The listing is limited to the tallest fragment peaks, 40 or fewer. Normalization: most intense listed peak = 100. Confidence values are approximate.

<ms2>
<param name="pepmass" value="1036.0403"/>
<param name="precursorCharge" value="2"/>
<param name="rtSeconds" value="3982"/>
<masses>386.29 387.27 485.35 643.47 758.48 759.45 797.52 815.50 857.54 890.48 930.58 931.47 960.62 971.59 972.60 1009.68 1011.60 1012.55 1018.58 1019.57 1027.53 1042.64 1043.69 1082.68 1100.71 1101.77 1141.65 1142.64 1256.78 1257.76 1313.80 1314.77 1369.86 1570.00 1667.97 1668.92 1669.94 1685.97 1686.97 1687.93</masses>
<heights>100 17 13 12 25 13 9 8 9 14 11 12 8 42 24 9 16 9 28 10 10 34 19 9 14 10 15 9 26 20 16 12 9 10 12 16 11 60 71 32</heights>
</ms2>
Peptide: MGTVIEALDVANVDSAVPAAK
Conf.: confident, 99%
Calculated monoisotopic mass: 2070.0667 Da; Precursor mass error: -0.3 ppm; Bonds covered: 11 of 20; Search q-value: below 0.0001; Measured neutral mass: 2070.066 Da; Order not shown by the fragments: M1-I5, E6-A7, S15-A16, P18-K21
Annotated peaks: y(4) at 386.29, y(5) +V at 485.35, y(7) +SA at 643.47, y(8) +D at 758.48, y(9) +V at 857.54, y(10) +N at 971.59, y(11) +A at 1042.64, y(12) +V at 1141.65, y(13) +D at 1256.78, y(14) +L at 1369.86, y(16) +EA at 1570.00, b(8) at 815.50, b(9) +D at 930.58, b(11) +VA at 1100.71, b(13) +NV at 1313.80, b(17) at 1685.97, b(8)-H2O at 797.52, b(10)-H2O at 1011.60, b(11)-H2O at 1082.68, b(17)-H2O at 1667.97, b(17)-NH3 at 1668.92, y(4) isotope at 387.27, y(8) isotope at 759.45, y(10) isotope at 972.60, b(10)-H2O isotope at 1012.55, y(11) isotope at 1043.69, b(11) isotope at 1101.77, y(12) isotope at 1142.64, y(13) isotope at 1257.76, b(13) isotope at 1314.77, b(17)-NH3 isotope at 1669.94, b(17) isotope at 1686.97

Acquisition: The sample originates from Cutibacterium granulosum DSM 20700. Proteins were proteolysed with trypsin. MS/MS on Orbitrap Fusion Lumos, fragmentation by CID. Fragment tolerance: 0.5 m/z.